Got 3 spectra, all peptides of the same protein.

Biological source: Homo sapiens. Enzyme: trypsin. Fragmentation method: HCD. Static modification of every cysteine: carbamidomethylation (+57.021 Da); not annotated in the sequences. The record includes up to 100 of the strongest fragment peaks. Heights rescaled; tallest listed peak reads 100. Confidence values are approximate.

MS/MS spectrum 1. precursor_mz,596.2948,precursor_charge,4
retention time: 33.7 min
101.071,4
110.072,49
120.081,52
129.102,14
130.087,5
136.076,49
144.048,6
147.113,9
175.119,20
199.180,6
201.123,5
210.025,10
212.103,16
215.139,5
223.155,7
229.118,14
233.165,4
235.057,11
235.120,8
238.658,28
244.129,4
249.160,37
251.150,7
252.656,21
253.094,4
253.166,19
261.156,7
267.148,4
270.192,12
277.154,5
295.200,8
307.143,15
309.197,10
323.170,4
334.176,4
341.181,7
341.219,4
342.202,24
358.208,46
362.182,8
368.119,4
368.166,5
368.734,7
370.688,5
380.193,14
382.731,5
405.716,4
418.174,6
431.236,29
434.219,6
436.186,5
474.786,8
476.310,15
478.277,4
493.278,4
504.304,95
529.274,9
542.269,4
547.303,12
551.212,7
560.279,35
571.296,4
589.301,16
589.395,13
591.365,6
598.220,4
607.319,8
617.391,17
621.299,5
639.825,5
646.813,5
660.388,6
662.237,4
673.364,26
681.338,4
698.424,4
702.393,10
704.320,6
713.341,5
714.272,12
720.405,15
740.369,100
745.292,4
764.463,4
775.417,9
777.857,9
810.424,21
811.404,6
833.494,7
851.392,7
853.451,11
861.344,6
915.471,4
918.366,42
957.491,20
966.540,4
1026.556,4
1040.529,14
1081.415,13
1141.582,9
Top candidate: IRPHIFFDDHM[Oxidation]FHIEGAQR
Estimated confidence: 99%
Peak annotations: {"y1": 175.119, "y4": 431.236, "y5": 560.279, "y6": 673.364, "y7": 810.424, "y7 2+": 405.716, "y8": 957.491, "y10 2+": 621.299, "b2": 270.192, "b4": 504.304, "b4 2+": 252.656, "b5": 617.391, "b5 2+": 309.197, "b6": 764.463, "b6 2+": 382.731, "b8": 1026.556, "b9": 1141.582, "b9 2+": 571.296, "b10 2+": 639.825, "b11 2+": 713.341, "y5-H2O": 542.269, "y9-CH4SO": 1040.529, "y10-CH4SO 2+": 589.301, "b2-NH3": 253.166, "a4": 476.310, "a5": 589.395, "int(HIE-H2O)": 362.182, "int(DDH)": 368.119, "int(HIE)": 380.193, "imm Q": 101.071, "imm H": 110.072, "imm F": 120.081}

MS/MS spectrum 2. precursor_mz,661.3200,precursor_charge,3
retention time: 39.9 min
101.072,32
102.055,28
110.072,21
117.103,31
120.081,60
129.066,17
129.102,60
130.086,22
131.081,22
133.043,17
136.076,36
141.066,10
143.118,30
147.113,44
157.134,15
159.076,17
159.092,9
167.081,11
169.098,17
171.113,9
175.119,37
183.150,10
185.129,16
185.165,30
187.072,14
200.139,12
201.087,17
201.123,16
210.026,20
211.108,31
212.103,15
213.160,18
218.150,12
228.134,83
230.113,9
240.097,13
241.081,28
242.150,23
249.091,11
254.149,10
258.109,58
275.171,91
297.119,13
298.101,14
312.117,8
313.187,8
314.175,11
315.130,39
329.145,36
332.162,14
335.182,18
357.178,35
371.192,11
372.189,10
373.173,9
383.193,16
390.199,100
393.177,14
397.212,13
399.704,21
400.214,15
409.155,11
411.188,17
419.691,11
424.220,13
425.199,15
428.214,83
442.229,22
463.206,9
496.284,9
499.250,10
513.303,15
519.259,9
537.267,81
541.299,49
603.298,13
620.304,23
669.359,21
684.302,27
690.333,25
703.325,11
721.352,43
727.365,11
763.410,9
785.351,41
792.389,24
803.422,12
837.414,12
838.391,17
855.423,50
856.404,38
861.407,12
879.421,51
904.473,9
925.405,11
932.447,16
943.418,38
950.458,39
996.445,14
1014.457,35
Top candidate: VQEAIQEGIASATM[Oxidation]FDGAK
Estimated confidence: 99%
Peak annotations: {"y1": 147.113, "y2": 218.150, "y3": 275.171, "y4": 390.199, "y5": 537.267, "y6": 684.302, "y7": 785.351, "y7 2+": 393.177, "y9": 943.418, "y10": 1014.457, "b2": 228.134, "b3": 357.178, "b4": 428.214, "b5": 541.299, "b6": 669.359, "b8": 855.423, "y1-H2O": 129.102, "y1-NH3": 130.086, "y2-NH3": 201.123, "y4-H2O": 372.189, "y4-NH3": 373.173, "y5-H2O": 519.259, "y6-CH4SO": 620.304, "y7-CH4SO": 721.352, "y8-CH4SO": 792.389, "y8-H2O 2+": 419.691, "y9-CH4SO": 879.421, "y9-H2O": 925.405, "y9-H2O 2+": 463.206, "y10-CH4SO": 950.458, "y10-H2O": 996.445, "b2-NH3": 211.108, "b4-NH3": 411.188, "b8-H2O": 837.414, "b8-NH3": 838.391, "a2": 200.139, "a5": 513.303, "int(GA)": 129.066, "int(AS-CO)": 131.081, "int(AS-H2O)": 141.066, "int(GI-CO)": 143.118, "int(AI-CO)": 157.134, "int(AS)": 159.076, "int(GI)": 171.113, "int(AI)": 185.129, "int(EG)": 187.072, "int(EA)": 201.087, "int(ASA-H2O)": 212.103, "int(ASA)": 230.113, "int(QE-H2O)": 240.097, "int(IQ)": 242.150, "int(TM[Oxidation])": 249.091, "int(QE)": 258.109, "int(QEG-H2O)": 297.119, "int(AIQ)": 313.187, "int(QEG)": 315.130, "int(QEA)": 329.145, "int(IQE)": 371.192, "int(QEAI)": 442.229, "imm Q": 101.072, "imm E": 102.055, "imm F": 120.081}

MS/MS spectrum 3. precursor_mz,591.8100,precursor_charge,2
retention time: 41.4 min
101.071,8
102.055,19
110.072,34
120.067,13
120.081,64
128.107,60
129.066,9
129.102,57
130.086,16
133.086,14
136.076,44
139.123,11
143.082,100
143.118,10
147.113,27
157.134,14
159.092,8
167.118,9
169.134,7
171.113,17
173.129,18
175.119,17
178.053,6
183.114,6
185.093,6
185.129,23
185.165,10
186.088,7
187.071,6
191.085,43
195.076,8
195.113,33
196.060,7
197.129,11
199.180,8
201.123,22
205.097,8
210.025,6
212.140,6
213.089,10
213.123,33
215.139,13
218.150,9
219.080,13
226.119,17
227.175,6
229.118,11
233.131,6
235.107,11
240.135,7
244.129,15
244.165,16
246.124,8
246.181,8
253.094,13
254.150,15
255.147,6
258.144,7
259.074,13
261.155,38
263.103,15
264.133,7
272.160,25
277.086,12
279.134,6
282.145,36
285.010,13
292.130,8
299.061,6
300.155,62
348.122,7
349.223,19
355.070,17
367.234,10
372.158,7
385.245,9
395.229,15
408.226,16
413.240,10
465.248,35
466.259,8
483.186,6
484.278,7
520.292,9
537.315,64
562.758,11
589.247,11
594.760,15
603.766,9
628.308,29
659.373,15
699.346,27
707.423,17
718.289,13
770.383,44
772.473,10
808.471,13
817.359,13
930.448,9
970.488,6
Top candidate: [Acetyl]-LGSIAAYGFNK
Estimated confidence: 99%
Peak annotations: {"y1": 147.113, "y2": 261.155, "y3": 408.226, "y4": 465.248, "y5": 628.308, "y6": 699.346, "y7": 770.383, "b2": 213.123, "b3": 300.155, "b4": 413.240, "b5": 484.278, "y1-H2O": 129.102, "y1-NH3": 130.086, "y2-NH3": 244.129, "b2-H2O": 195.113, "b3-H2O": 282.145, "b4-H2O": 395.229, "a1": 128.107, "a2": 185.129, "a3": 272.160, "a4": 385.245, "int(GSI-H2O)": 240.135, "int(GSI)": 258.144, "int(AYG)": 292.130, "imm F": 120.081, "imm Y": 136.076}

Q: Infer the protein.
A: Cytosolic 5'-nucleotidase 1B (NT5C1B, Q96P26).

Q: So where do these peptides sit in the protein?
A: VQEAIQEGIASATMFDGAK (435-453), IRPHIFFDDHMFHIEGAQR (577-595), LGSIAAYGFNK (596-606).

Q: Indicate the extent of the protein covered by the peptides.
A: Residue count: 49 covered of 610 total (8%).